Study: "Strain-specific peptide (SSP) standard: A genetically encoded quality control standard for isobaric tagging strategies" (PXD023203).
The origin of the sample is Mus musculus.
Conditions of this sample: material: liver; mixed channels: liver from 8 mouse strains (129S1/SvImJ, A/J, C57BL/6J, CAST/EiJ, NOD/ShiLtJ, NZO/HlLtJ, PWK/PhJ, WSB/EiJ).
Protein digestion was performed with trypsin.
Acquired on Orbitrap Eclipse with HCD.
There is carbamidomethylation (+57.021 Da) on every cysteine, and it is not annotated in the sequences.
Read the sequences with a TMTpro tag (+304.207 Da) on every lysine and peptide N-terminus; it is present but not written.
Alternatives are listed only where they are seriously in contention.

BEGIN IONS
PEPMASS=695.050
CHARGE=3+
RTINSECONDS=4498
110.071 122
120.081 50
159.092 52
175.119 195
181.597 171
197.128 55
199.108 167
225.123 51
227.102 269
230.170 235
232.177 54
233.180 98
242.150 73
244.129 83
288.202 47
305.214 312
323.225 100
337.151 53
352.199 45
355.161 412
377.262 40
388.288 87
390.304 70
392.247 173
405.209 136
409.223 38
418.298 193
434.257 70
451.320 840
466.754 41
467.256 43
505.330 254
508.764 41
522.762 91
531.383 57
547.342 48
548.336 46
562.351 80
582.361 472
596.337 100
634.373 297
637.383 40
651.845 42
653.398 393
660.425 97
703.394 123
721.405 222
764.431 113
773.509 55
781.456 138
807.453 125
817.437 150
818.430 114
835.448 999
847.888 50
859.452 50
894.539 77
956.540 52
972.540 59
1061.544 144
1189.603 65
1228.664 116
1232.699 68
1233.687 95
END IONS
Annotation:
451.320  y1
582.361  y2
653.398  y3
781.456  y4
894.539  y5
392.247  b1
505.330  b2
634.373  b3
721.405  b4
835.448  b5
1061.544  b7
1189.603  b8
764.431  y4-NH3
703.394  b4-H2O
817.437  b5-H2O
807.453  a5
199.108  internal-PE-CO
227.102  internal-PE
242.150  internal-QL
337.151  internal-PEQ-H2O
355.161  internal-PEQ
305.214  cleaved tag
What it could be: {"SLESNPEQLQAMK": "99%"}
Formula: C77[13C]14H153N19[15N]4O29S
Intensity explained: 64%
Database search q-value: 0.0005
Order not fixed by the main ion series: P6-E7